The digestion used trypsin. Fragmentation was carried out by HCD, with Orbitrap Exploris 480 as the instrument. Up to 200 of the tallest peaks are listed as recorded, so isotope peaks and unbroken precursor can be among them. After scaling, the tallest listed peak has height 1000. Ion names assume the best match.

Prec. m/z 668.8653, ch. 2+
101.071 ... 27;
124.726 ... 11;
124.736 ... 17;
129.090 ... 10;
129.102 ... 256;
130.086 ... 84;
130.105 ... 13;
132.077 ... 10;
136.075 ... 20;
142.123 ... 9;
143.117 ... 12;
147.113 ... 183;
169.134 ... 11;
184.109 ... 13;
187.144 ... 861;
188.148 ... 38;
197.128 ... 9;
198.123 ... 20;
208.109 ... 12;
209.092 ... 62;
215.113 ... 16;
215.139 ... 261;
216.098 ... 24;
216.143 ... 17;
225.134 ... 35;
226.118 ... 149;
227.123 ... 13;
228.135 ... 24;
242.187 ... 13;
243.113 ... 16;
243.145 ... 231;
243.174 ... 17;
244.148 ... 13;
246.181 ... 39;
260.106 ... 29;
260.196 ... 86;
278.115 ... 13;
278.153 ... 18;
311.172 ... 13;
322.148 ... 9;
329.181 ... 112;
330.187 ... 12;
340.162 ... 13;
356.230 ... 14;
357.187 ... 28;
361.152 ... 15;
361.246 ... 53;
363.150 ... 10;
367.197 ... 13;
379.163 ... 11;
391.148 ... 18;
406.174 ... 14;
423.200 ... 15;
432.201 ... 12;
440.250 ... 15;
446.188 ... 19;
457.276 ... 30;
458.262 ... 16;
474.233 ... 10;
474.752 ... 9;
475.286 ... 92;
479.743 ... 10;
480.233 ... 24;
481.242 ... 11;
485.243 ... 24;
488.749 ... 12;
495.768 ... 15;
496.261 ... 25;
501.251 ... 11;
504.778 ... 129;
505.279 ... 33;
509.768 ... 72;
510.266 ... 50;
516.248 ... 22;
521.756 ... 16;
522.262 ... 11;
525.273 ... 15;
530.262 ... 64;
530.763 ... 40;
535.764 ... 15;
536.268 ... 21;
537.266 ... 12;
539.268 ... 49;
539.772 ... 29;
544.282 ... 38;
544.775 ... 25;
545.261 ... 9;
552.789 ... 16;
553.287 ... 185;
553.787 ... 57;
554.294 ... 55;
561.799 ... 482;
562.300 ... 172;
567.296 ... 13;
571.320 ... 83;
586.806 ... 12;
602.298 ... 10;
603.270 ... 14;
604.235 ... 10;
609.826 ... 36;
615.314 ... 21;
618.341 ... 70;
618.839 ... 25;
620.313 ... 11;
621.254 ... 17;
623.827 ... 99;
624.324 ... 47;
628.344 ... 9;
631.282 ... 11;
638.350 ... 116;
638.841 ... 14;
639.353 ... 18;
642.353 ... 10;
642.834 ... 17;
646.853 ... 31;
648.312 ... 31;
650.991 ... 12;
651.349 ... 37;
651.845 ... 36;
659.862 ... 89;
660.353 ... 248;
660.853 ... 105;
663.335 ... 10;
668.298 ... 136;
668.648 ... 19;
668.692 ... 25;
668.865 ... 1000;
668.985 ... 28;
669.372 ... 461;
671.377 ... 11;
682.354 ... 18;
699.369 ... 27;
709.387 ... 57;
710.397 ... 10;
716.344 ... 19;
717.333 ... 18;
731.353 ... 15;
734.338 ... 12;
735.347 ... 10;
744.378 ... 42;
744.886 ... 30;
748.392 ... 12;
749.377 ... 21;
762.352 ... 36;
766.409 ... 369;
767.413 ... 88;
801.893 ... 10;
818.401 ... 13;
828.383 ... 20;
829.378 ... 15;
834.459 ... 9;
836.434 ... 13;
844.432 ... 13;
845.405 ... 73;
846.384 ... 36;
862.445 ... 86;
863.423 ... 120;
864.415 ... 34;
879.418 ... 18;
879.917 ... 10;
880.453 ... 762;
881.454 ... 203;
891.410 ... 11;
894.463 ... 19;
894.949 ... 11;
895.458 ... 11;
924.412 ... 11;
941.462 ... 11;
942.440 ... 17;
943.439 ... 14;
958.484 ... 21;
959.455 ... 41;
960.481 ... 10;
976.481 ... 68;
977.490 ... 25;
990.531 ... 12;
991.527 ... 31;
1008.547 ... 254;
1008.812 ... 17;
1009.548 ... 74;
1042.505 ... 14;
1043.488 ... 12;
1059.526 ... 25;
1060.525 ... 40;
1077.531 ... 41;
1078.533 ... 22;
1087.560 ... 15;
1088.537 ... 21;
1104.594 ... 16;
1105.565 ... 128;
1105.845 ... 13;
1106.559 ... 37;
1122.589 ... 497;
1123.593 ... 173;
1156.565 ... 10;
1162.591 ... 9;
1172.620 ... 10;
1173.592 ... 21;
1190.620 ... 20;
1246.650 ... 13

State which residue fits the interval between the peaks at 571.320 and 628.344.
The observed gap, 57.024, agrees with the residue mass of glycine (G), 57.021.

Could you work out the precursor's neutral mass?
Taking the proton mass 1.00728 off the m/z and then multiplying by 2 gives 1335.716 Da.

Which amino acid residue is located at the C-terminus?
Lysine, i.e. K.

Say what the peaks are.
y1 at 147.113, y2 at 260.196, y3 at 361.246, y4 at 475.286, y5 at 638.350, y6 at 709.387, y7 at 766.409, y8 at 880.453, y9 at 1008.547, y9++ at 504.778, y10 at 1122.589, y10++ at 561.799, y11++ at 618.341, b2 at 215.139, b3 at 329.181, b4 at 457.276, b5 at 571.320, b6 at 628.344, b8 at 862.445, b9 at 976.481, b9++ at 488.749, b10 at 1077.531, b10++ at 539.268, b11 at 1190.620, y1-H2O at 129.102, y1-NH3 at 130.086, y2-H2O at 242.187, y4-NH3 at 458.262, y7-H2O at 748.392, y7-NH3 at 749.377, y8-NH3 at 863.423, y9-H2O at 990.531, y9-NH3 at 991.527, y9-H2O++ at 495.768, y9-NH3++ at 496.261, y10-NH3 at 1105.565, y10-H2O++ at 552.789, y10-NH3++ at 553.287, y11-NH3++ at 609.826, b2-H2O at 197.128, b3-H2O at 311.172, b4-NH3 at 440.250, b7-NH3 at 682.354, b8-H2O at 844.432, b9-NH3 at 959.455, b9-H2O++ at 479.743, b9-NH3++ at 480.233, b10-H2O at 1059.526, b10-H2O++ at 530.262, b11-NH3 at 1173.592, b11-H2O++ at 586.806, a2 at 187.144, precursor-H2O++ at 659.862, precursor-NH3++ at 660.353, precursor++ at 668.865, NT internal at 216.098, IN internal at 228.135, NK internal at 243.145, YN internal at 278.115, INK internal at 356.230, NKN internal at 357.187, YNT-H2O internal at 361.152, YNT internal at 379.163, NGAY internal at 406.174, immonium Y at 136.075, y1-H2O iso1 at 130.105, a2 iso1 at 188.148, b2 iso1 at 216.143, NK internal iso1 at 244.148, b3 iso1 at 330.187, y9++ iso1 at 505.279, b10-H2O++ iso1 at 530.763, b10++ iso1 at 539.772, y10-NH3++ iso1 at 553.787, y10-NH3++ iso2 at 554.294, y10++ iso1 at 562.300, y11++ iso1 at 618.839, y5 iso1 at 639.353, precursor-NH3++ iso1 at 660.853, precursor++ iso1 at 669.372, y6 iso1 at 710.397, y7 iso1 at 767.413, y8 iso1 at 881.454, b9 iso1 at 977.490, y9 iso1 at 1009.548, b10 iso1 at 1078.533, y10-NH3 iso1 at 1106.559, y10 iso1 at 1123.593

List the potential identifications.
1. TINKNGAYNTLK: firm, 99%

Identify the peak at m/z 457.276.
Ion b4 is the peak at m/z 457.276: the first 4 residues (TINK), charge 1+.